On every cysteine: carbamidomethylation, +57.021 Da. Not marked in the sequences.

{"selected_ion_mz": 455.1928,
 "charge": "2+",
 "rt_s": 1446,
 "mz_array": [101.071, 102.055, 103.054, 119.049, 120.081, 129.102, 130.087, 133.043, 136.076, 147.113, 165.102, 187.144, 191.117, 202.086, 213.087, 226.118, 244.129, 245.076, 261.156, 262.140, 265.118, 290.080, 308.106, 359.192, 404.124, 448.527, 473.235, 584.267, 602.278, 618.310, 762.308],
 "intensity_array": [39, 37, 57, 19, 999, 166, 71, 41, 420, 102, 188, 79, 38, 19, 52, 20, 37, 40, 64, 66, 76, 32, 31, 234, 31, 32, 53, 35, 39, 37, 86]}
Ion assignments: {"147.113": "y1+ +K", "262.140": "y2+ +D", "359.192": "y3+ +P", "473.235": "y4+ +N", "602.278": "y5+ +E", "762.308": "y6+ +C", "308.106": "b2+ +FC", "129.102": "y1-H2O+", "130.087": "y1-NH3+", "244.129": "y2-H2O+", "584.267": "y5-H2O+", "213.087": "int PD", "290.080": "int CE", "404.124": "int CEN", "102.055": "immonium E", "120.081": "immonium F", "133.043": "immonium C(cam)"}
Match: FCENPDK [0.99]
Modifications: only the fixed ones
Elemental formula: C38H56N10O14S
Backbone bonds with an ion: 6 of 6
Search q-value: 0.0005
Observed mass: 908.371 Da
Residues whose order the peaks leave open: none

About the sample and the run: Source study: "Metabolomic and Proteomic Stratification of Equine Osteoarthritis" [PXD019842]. Sample species: Equus caballus. Proteins were proteolysed with trypsin. Mass spectrometer: Q Exactive.